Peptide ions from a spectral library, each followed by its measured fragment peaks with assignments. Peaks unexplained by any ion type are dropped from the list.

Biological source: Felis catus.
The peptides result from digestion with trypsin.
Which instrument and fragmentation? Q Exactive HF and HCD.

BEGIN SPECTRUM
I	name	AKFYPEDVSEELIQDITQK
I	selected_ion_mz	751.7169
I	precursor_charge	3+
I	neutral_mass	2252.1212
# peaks
120.081:68 = Imm-F
129.103:100 = y1-H2O+
130.087:19 = y1-NH3+
136.076:39 = Imm-Y
147.113:29 = y1+
197.129:11 = int. IT-H2O
199.108:12 = int. PE-CO
200.140:18 = b2+
215.139:15 = int. IT
217.082:18 = int. SE
227.103:21 = int. PE
230.114:22 = int. TQ
242.150:12 = int. IQ
244.093:18 = int. QD
257.162:13 = y2-H2O+
258.144:27 = y2-NH3+
275.171:14 = y2+
342.130:42 = int. PED
346.125:11 = int. SEE
357.177:24 = int. IQD
376.220:48 = y3+
441.199:26 = int. PEDV
489.304:17 = y4+
510.277:16 = b4+
604.333:27 = y5+
715.365:24 = y6-NH3+
732.389:31 = y6+
845.474:28 = y7+
851.396:12 = b7+
1295.582:12 = b11+
END SPECTRUM
Reliability: 99%

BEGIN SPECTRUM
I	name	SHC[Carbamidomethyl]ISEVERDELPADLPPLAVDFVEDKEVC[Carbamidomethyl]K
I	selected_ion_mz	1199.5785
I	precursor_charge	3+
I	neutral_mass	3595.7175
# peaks
183.150:10 = int. LP-CO
211.144:10 = int. LP
225.099:88 = b2+
282.181:12 = int. LPA
284.124:45 = b5-H2O++
307.143:35 = y2+
308.197:16 = int. LPP
379.236:26 = int. PPLA
385.129:40 = b3+
397.209:10 = int. LPAD
406.213:14 = y3+
478.304:13 = int. PPLAV
535.255:11 = y4+
593.332:18 = int. PPLAVD
663.354:20 = y5+
671.791:21 = b11++
728.332:26 = b12++
778.379:12 = y6+
869.893:32 = b15++
873.444:48 = y15++
907.418:12 = y7+
926.429:15 = b16++
1153.554:14 = y9+
1268.583:16 = y10+
1342.575:22 = b11+
1367.669:12 = y11+
1455.658:29 = b12+
1648.828:28 = y14+
1738.777:100 = b15+
1745.888:29 = y15+
1851.867:30 = b16+
END SPECTRUM
Reliability: 99%